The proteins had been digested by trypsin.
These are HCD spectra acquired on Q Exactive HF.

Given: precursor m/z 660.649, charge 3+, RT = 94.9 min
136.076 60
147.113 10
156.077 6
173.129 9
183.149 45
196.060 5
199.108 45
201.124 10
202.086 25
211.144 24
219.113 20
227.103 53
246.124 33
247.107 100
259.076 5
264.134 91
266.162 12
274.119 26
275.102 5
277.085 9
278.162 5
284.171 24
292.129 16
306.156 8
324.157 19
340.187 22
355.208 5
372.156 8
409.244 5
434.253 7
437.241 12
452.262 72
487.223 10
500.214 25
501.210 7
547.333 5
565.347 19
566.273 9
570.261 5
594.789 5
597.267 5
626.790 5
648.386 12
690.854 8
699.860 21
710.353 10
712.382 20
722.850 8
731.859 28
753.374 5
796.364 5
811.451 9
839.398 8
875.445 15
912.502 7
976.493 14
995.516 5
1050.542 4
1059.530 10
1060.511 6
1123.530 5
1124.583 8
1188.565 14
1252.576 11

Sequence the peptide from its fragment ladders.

Precursor at m/z 660.649 and 3+, hence neutral mass 1978.925 Da.

We read the y series from the C-terminus, starting from water plus a proton (19.018):
y1 147.113: +128.095 = K
y2 284.171: +137.058 = H
y3 355.208: +71.037 = A
y4 452.262: +97.054 = P
y5 565.347: +113.085 = L/I
y6 712.382: +147.035 = M(+15.99)
y7 875.445: +163.063 = Y
y8 976.493: +101.048 = T
y9 1123.530: +147.037 = M(+15.99)
y10 1252.576: +129.046 = E
From the last y ion to the intact peptide (MH+): 727.36 = an open gap

Reading, N- to C-terminus: <gap 727.36>EM(ox)TYM(ox)LPAHK (unresolved stretches are given as masses). L is written for L/I.

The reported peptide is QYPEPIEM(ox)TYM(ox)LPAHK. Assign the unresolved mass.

Gap 727.36 -> QYPEPI (727.354)
The whole peptide comes to 1978.917 Da, against 1978.925 measured.

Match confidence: 99%
Peak assignments: 136.076: imm Y | 147.113: y1 | 183.149: PI-CO internal | 199.108: PE-CO internal | 211.144: PI internal | 227.103: PE internal | 259.076: EM(ox)-H2O internal | 264.134: a2 | 266.162: y2-H2O | 274.119: b2-H2O | 275.102: b2-NH3 | 277.085: EM(ox) internal | 284.171: y2 | 292.129: b2 | 306.156: PAH internal | 324.157: PEP internal | 340.187: EPI internal | 355.208: y3 | 372.156: b3-NH3 | 434.253: y4-H2O | 437.241: PEPI internal | 452.262: y4 | 487.223: PIEM(ox) internal | 500.214: b4-H2O | 565.347: y5 | 594.789: y10-CH4SO(2+) | 597.267: b5-H2O | 626.790: y10(2+) | 648.386: y6-CH4SO | 699.860: y12-CH4SO(2+) | 710.353: b6-H2O | 712.382: y6 | 722.850: y12-H2O(2+) | 731.859: y12(2+) | 811.451: y7-CH4SO | 839.398: b7-H2O | 875.445: y7 | 976.493: y8 | 1059.530: y9-CH4SO | 1123.530: y9 | 1252.576: y10